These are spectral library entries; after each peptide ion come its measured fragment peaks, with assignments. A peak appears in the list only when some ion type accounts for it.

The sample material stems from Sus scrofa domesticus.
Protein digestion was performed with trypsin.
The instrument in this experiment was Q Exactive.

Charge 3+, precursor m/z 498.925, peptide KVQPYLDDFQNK
'120.081': 376 imm F
'129.102': 588 y1-H2O
'136.076': 740 imm Y
'147.112': 78 y1
'195.113': 107 y3++
'201.123': 999 internal LD-CO
'226.119': 90 internal QP
'229.118': 136 internal LD
'231.062': 63 internal DD
'233.128': 212 internal PY-CO
'261.124': 156 internal PY
'261.156': 186 y2
'276.133': 85 internal FQ
'338.218': 144 b3-H2O
'339.203': 60 b3-NH3
'356.229': 265 b3
'371.205': 84 y3-H2O
'372.187': 107 y3-NH3
'453.282': 182 b4
'489.232': 75 internal PYLD
'536.283': 126 y4
'616.346': 180 b5
'651.311': 122 y5
'766.336': 178 y6
'879.424': 63 y7
Probability: 99%

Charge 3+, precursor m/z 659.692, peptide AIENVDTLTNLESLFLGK
'102.055': 152 imm E
'120.081': 999 imm F
'129.102': 357 y1-H2O
'130.086': 134 y1-NH3
'147.113': 66 y1
'157.133': 735 a2
'185.128': 297 b2
'186.123': 66 y2-H2O
'201.124': 173 internal SL
'204.133': 309 y2
'214.119': 74 internal NV
'215.139': 75 internal TL
'216.098': 186 internal TN
'226.082': 69 internal EN-H2O
'243.134': 128 internal IE
'244.093': 220 internal EN
'261.159': 64 internal LF
'317.218': 319 y3
'348.192': 180 internal SLF
'464.286': 262 y4
'527.281': 127 b5
'577.370': 109 y5
'642.311': 68 b6
'664.401': 322 y6
'793.448': 316 y7
'906.517': 66 y8
'1121.605': 68 y10
Probability: 99%